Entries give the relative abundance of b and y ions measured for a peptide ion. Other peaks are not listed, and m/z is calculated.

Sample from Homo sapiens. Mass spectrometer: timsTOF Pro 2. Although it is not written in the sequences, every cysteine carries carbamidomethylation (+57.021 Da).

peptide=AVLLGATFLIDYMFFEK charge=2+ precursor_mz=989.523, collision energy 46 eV
[276.155, 542] <y2>
[284.197, 500] <b3>
[423.224, 856] <y3>
[454.302, 571] <b5>
[570.292, 614] <y4>
[773.456, 143] <b8>
[864.396, 542] <y6>
[1092.507, 557] <y8>
[1205.591, 657] <y9>
[1352.660, 999] <y10>
[1524.744, 471] <y12>
[1694.850, 157] <y14>

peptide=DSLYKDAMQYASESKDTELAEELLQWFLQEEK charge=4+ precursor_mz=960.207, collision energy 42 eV
[276.155, 402] <y2>
[405.198, 525] <y3>
[533.257, 949] <y4>
[554.277, 216] <y8++>
[607.309, 431] <b5>
[608.271, 288] <b10++>
[610.819, 86] <y9++>
[646.341, 611] <y5>
[722.336, 302] <b6>
[793.373, 79] <b7>
[793.409, 654] <y6>
[859.391, 223] <b15++>
[916.904, 309] <b16++>
[924.413, 518] <b8>
[967.428, 216] <b17++>
[979.488, 999] <y7>
[1031.949, 633] <b18++>
[1052.472, 402] <b9>
[1088.491, 223] <b19++>
[1107.547, 410] <y8>
[1124.010, 288] <b20++>
[1188.531, 647] <b21++>
[1220.631, 381] <y9>
[1253.052, 812] <b22++>
[1276.624, 86] <y21++>
[1286.572, 273] <b11>
[1309.594, 259] <b23++>
[1333.715, 374] <y10>
[1366.136, 151] <b24++>
[1393.674, 309] <y23++>
[1430.166, 359] <b25++>
[1462.758, 309] <y11>
[1523.224, 187] <y25++>
[1589.679, 158] <b14>
[1591.800, 72] <y12>
[1662.837, 172] <y13>

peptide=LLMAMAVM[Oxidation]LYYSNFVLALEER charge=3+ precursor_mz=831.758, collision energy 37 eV
[730.409, 710] <y6>
[752.378, 999] <y12++>
[1090.589, 315] <y9>
[1503.748, 315] <y12>
[1616.832, 342] <y13>

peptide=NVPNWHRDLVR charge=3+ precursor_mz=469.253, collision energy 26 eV
[387.271, 170] <y3>
[398.233, 243] <y6++>
[491.272, 253] <y7++>
[502.298, 94] <y4>
[548.294, 369] <y8++>
[596.820, 999] <y9++>
[646.355, 159] <y10++>

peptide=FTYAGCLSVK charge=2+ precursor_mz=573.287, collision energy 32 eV
[246.181, 165] <y2>
[249.123, 360] <b2>
[333.213, 83] <y3>
[446.297, 360] <y4>
[483.224, 75] <b4>
[606.328, 240] <y5>
[663.349, 488] <y6>
[734.387, 999] <y7>
[897.450, 579] <y8>
[998.498, 75] <y9>